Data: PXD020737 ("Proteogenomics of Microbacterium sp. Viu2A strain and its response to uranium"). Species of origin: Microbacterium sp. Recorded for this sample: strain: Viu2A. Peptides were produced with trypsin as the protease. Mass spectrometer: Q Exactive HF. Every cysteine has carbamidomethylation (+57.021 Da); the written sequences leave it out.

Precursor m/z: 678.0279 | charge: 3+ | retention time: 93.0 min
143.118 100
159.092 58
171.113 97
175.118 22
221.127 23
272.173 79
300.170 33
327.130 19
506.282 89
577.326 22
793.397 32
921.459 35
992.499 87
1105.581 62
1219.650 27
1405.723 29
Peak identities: y1 +R (175.118) | y2 +P (272.173) | y4 +PH (506.282) | y5 +A (577.326) | y7 +DT (793.397) | y8 +Q (921.459) | y9 +A (992.499) | y10 +L (1105.581) | b2 +VA (171.113) | a2 (143.118) | IW internal (300.170) | immonium W (159.092)
Best match: VAEGSAIWLLAQDTAPHPR [99%]
PTMs: none | Calculated monoisotopic mass: 2031.0538 Da | Share of listed intensity explained: 88% | Bonds covered: 9 of 18 | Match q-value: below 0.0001 | Measured neutral mass: 2031.062 Da | Order taken from the database: V1-A2, E3-L9, D13-T14, P16-H17